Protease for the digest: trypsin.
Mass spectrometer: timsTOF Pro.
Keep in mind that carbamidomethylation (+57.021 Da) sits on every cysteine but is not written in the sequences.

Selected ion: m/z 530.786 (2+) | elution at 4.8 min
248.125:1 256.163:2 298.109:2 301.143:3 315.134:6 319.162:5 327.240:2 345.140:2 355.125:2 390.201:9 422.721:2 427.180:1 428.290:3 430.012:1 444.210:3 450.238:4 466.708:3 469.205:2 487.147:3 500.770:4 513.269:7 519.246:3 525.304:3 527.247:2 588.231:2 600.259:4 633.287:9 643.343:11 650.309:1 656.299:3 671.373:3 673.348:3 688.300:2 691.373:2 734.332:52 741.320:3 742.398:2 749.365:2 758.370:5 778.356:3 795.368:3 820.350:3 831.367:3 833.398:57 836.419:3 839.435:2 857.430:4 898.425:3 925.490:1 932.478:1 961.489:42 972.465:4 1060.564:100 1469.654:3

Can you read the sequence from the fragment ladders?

The precursor ion (m/z 530.786, charge 2+) has a neutral mass of 1059.557 Da.

Series: y; read from: C-terminus; start: water plus a proton (19.018):
y ion 319.162: +300.144 = residues left unassigned
y ion 390.201: +71.039 = A
y ion 519.246: +129.045 = E
y ion 633.287: +114.041 = N
y ion 734.332: +101.045 = T
y ion 833.398: +99.066 = V
y ion 961.489: +128.091 = K
From: last y ion; to: whole peptide (MH+); difference: 99.08 = V

Reading the b ions from the N-terminus, with a proton (1.007) as the start:
b ion 327.240: +326.233 = residues left unassigned
b ion 428.290: +101.050 = T
b ion 671.373: +243.083 = a gap, perhaps D + Q, or E + N, or G + W
b ion 742.398: +71.025 = A
b ion 857.430: +115.032 = perhaps D
Final b -> MH+ less water: 185.12 = a gap, perhaps G + K

What the steps support is VKVTNEA<115.032><185.12>; they leave the rest open.

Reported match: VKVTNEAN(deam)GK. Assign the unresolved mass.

The gap of 115.032 is N(deam), calculated 115.027.
The gap of 185.12 is GK, calculated 185.116.
Calculated mass 1059.556 Da; observed 1059.557 Da.

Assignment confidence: near certain, 98%
Peaks accounted for: y3 (319.16), b3 (327.24), int(TNE) (345.14), y4 (390.20), b4 (428.29), int(VTNE) (444.21), y5 (519.25), b5-NH3 (525.30), y6 (633.29), b6 (671.37), y7 (734.33), b7 (742.40), y8 (833.40), b8-H2O (839.44), b8 (857.43), y9 (961.49), precursor (1060.56)